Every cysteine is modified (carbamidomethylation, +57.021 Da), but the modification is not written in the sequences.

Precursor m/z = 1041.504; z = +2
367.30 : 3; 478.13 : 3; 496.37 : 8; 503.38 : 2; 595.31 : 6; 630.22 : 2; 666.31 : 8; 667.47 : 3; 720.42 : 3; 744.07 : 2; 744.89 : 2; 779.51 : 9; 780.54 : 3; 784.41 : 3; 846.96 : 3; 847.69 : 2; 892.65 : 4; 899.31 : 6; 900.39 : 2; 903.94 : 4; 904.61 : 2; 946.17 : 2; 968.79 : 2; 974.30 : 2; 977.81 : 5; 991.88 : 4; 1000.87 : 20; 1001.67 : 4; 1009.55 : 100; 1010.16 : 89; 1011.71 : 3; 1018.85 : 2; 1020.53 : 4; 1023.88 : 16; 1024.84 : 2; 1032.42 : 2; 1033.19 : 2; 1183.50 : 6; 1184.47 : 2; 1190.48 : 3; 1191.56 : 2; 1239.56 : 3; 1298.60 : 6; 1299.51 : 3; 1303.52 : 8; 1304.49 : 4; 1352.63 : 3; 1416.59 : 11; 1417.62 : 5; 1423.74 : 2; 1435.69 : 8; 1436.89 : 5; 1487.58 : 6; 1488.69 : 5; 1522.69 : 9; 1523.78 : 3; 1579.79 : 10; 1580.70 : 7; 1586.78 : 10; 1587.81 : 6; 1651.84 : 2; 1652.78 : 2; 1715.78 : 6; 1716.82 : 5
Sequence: AGM[Oxidation]NLGSHDYQILAVEGYK
Chance of being right: 0.99
Lower-ranked matches: none
Molecular formula: C91H140N24O30S | Calculated mass: 2080.9888 Da | Explained intensity: 38% | Bonds covered: 14 of 18 | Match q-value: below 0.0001 | Order taken from the database: A1-M3, G17-K19
Peak identities: 367.30 y3 | 478.13 y4-H2O | 595.31 y5 | 630.22 b7-NH3 | 666.31 y6 | 667.47 y6 isotope | 779.51 y7 | 780.54 y7 isotope | 784.41 b8 | 846.96 y15 2+ | 899.31 b9 | 900.39 b9 isotope | 903.94 y16 2+ | 1020.53 y9 | 1032.42 precursor-H2O 2+ | 1183.50 y10 | 1184.47 y10 isotope | 1190.48 b11 | 1191.56 b11 isotope | 1298.60 y11 | 1299.51 y11 isotope | 1303.52 b12 | 1304.49 b12 isotope | 1416.59 b13 | 1435.69 y12 | 1436.89 y12 isotope | 1487.58 b14 | 1488.69 b14 isotope | 1522.69 y13 | 1523.78 y13 isotope | 1579.79 y14 | 1580.70 y14 isotope | 1586.78 b15 | 1587.81 b15 isotope | 1715.78 b16 | 1716.82 b16 isotope

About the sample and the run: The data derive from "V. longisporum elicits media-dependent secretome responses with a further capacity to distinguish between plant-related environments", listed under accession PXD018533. The sample material stems from Verticillium longisporum. Peptides were produced with trypsin as the protease. The measurements used LTQ Orbitrap Velos as the mass spectrometer and CID for fragmentation. The fragment scans are low resolution (about ±0.5 m/z).